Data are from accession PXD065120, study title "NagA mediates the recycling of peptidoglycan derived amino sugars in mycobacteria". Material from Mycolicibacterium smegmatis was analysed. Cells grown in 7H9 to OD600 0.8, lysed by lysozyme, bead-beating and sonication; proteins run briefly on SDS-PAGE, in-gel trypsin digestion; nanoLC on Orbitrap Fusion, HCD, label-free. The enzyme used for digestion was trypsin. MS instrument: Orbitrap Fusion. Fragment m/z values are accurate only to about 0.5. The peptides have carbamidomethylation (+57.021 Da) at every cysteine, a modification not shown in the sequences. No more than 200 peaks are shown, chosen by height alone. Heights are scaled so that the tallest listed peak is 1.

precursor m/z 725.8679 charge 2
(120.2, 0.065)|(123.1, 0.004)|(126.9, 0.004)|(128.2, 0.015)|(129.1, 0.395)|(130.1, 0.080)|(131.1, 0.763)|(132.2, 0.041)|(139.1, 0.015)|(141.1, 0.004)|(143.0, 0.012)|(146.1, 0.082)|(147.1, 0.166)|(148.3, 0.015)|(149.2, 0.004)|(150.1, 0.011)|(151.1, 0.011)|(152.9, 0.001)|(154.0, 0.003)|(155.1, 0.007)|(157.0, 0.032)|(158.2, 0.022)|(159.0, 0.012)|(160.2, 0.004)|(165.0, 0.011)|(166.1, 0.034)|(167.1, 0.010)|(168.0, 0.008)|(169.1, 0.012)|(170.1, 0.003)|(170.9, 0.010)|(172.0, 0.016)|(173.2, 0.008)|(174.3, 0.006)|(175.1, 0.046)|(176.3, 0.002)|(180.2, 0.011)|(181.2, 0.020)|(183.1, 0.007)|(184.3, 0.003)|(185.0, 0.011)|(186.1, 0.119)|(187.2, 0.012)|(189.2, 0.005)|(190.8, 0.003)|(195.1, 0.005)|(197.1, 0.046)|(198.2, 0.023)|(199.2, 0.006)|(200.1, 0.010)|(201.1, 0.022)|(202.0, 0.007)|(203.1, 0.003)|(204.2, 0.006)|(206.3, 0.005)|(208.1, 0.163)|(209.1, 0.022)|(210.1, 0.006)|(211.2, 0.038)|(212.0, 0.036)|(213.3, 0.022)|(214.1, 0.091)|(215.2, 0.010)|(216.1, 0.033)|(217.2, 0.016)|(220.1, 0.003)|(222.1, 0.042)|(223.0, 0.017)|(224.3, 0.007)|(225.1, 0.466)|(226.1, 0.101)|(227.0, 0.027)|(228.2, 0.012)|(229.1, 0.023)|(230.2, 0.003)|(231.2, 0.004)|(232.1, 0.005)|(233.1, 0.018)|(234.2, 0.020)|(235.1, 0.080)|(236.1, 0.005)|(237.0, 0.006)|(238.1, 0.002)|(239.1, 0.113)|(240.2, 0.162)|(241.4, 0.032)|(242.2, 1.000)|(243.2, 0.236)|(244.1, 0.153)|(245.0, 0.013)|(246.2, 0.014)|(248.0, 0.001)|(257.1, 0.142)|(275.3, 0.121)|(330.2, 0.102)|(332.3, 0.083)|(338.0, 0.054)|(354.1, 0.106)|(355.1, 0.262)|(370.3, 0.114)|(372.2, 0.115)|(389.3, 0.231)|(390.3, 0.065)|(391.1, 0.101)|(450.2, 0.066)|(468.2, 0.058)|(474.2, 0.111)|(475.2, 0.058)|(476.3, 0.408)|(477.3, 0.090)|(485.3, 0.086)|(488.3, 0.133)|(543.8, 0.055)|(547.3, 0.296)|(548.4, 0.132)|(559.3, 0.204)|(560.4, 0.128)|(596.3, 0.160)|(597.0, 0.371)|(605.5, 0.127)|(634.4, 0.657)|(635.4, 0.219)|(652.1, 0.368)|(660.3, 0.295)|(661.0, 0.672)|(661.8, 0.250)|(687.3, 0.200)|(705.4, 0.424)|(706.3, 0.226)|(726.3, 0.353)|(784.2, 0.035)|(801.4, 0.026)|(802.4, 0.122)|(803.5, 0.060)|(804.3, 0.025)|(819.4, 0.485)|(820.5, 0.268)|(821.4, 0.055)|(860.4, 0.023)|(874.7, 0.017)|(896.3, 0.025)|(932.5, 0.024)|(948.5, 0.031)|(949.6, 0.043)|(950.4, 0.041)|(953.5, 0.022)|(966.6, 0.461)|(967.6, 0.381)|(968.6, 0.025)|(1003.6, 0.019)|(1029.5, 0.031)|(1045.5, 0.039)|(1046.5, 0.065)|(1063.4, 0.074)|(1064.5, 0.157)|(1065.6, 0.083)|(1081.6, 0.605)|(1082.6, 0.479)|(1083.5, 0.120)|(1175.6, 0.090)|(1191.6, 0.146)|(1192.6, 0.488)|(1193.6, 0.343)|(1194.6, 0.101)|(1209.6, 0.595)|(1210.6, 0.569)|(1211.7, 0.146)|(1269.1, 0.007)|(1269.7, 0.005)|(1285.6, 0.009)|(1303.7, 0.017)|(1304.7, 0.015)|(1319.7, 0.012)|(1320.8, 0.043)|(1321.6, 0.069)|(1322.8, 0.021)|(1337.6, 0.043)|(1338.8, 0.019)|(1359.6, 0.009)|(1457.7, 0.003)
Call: IQQDFNASASGGKK
Estimated probability: 99%
Formula: C61H99N19O22; Intensity explained: 51%; Cleavages seen: 13 of 13; Protein match: Catalase-peroxidase 2 (katG2, A0QXX7); Position in protein: 531-544; Taxon: Mycolicibacterium smegmatis
Peak labels:
120.2 F immonium
129.1 y1-H2O
147.1 y1
214.1 a2
225.1 b2-NH3
242.2 b2
257.1 y2-H2O
275.3 y2
332.3 y3
370.3 b3
372.2 y4-NH3
389.3 y4
390.3 y4+i
468.2 b4-NH3
476.3 y5
477.3 y5+i
485.3 b4
547.3 y6
548.4 y6+i
596.3 y12-H2O²⁺
605.5 y12²⁺
634.4 y7
635.4 y7+i
705.4 y8
706.3 y8+i
801.4 y9-H2O
819.4 y9
820.5 y9+i
948.5 y10-H2O
966.6 y10
1045.5 b10-NH3
1064.5 y11-NH3
1065.6 y11-NH3+i
1081.6 y11
1082.6 y11+i
1191.6 y12-H2O
1209.6 y12
1210.6 y12+i
1337.6 y13
1338.8 y13+i